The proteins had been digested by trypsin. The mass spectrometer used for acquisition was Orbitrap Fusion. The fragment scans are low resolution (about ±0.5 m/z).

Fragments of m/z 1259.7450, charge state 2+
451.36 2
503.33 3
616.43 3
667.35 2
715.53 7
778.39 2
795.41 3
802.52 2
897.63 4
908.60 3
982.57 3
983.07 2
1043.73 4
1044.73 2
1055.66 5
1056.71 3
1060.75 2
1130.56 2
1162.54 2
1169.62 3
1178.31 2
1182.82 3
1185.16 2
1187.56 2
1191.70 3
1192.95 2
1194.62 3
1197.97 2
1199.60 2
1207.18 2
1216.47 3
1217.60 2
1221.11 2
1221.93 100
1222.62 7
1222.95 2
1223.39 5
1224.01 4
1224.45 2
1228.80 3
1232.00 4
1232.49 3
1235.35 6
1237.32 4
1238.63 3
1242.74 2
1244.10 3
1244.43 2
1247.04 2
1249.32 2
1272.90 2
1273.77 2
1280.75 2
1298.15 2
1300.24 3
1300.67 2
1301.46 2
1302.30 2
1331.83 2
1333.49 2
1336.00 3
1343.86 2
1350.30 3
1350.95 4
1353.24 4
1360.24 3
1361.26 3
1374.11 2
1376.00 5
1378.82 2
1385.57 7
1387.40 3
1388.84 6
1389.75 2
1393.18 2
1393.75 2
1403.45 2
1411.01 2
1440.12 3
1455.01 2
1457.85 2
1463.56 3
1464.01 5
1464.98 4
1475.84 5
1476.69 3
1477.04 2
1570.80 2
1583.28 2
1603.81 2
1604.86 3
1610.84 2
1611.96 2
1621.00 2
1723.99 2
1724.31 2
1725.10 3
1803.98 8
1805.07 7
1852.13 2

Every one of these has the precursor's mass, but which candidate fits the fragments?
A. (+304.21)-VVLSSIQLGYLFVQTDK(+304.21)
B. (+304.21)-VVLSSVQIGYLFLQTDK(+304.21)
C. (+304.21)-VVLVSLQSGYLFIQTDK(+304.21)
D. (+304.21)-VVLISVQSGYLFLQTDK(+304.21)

(+304.21)-VVLVSLQSGYLFIQTDK(+304.21) (C). b and y ions matched in the spectrum: 8 for A, 16 for B, 22 for C and 20 for D.

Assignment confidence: 0.99
Ions assigned:
451.36 y1
503.33 b2
616.43 b3
667.35 y3
715.53 b4
795.41 y4
897.63 b6-H2O
908.60 y5
1043.73 b7
1044.73 b7 13C
1055.66 y6
1056.71 y6 13C
1331.83 y8
1350.95 b10
1388.84 y9
1389.75 y9 13C
1457.85 y10-H2O
1464.01 b11
1464.98 b11 13C
1475.84 y10
1476.69 y10 13C
1723.99 b13
1803.98 y13
1805.07 y13 13C
1852.13 b14